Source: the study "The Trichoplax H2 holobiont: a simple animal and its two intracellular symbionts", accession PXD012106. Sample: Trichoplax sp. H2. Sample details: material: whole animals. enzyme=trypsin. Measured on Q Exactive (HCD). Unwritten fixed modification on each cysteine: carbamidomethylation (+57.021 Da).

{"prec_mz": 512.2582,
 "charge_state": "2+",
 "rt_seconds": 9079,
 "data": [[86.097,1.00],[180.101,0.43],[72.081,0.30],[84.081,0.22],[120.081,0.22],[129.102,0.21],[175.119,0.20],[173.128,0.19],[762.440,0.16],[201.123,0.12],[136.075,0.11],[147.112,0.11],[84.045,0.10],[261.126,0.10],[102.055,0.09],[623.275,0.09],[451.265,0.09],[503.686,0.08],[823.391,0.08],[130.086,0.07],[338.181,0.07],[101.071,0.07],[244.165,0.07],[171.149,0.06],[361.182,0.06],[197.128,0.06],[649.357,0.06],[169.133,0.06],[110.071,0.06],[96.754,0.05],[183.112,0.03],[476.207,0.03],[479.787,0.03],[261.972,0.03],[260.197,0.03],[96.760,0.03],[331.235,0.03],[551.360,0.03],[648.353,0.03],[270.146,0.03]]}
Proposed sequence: LSSLFDADR, firm
Modified residues: none | Elemental formula: C44H70N12O16 | Precursor error: -1.4 ppm | Backbone bonds with an ion: 5 of 8 | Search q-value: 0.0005 | Order not fixed by the main ion series: L1-S2, S3-L4, A7-D8
Annotation: 86.10 (imm(L/I)), 120.08 (imm(F)), 173.13 (a2), 175.12 (y1), 183.11 (b2-H2O), 201.12 (b2), 270.15 (b3-H2O), 361.18 (y3), 476.21 (y4), 623.28 (y5), 823.39 (y7)